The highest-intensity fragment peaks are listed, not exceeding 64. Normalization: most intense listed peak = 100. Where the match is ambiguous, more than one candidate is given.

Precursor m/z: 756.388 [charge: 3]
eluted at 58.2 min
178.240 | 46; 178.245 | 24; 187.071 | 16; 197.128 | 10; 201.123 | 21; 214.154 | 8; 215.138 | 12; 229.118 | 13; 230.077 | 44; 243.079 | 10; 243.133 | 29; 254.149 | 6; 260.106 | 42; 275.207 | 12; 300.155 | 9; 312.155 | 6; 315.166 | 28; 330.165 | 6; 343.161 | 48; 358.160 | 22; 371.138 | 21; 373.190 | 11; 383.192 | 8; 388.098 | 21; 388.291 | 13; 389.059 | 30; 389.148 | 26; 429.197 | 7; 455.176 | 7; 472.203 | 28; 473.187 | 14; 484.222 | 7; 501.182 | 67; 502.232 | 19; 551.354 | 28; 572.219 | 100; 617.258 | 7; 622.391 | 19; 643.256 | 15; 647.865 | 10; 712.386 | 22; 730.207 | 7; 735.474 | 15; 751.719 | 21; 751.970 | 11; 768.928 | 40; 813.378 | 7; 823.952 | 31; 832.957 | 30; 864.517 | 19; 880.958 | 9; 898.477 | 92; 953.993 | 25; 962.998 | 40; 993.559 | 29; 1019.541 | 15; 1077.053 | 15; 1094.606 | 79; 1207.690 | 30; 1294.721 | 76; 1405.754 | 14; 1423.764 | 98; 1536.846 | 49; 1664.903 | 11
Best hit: (carb)-ADLEMQIESLTEELAYLKK
Certainty: 0.70
Peak identities: 275.207 = y2 | 388.291 = y3 | 551.354 = y4 | 622.391 = y5 | 735.474 = y6 | 864.517 = y7 | 993.559 = y8 | 1094.606 = y9 | 1207.690 = y10 | 1294.721 = y11 | 647.865 = y11^2 | 1423.764 = y12 | 712.386 = y12^2 | 1536.846 = y13 | 768.928 = y13^2 | 1664.903 = y14 | 832.957 = y14^2 | 898.477 = y15^2 | 962.998 = y16^2 | 1019.541 = y17^2 | 1077.053 = y18^2 | 230.077 = b2 | 343.161 = b3 | 472.203 = b4 | 1405.754 = y12-18 | 823.952 = y14-18^2 | 953.993 = y16-18^2 | 315.166 = a3 | 197.128 = int. LT-18 | 201.123 = int. SL | 215.138 = int. LT | 229.118 = int. DL | 243.133 = int. LE | 260.106 = int. MQ | 312.155 = int. IES-18 | 330.165 = int. IES | 358.160 = int. DLE | 371.138 = int. EMQ-18 | 373.190 = int. MQI | 389.148 = int. EMQ | 502.232 = int. LEMQ

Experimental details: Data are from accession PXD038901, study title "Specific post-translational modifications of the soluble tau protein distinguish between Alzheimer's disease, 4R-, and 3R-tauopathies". Origin (species): Homo sapiens. Protein digestion was performed with trypsin. Fragmentation was carried out by HCD, with Orbitrap Fusion Lumos as the instrument.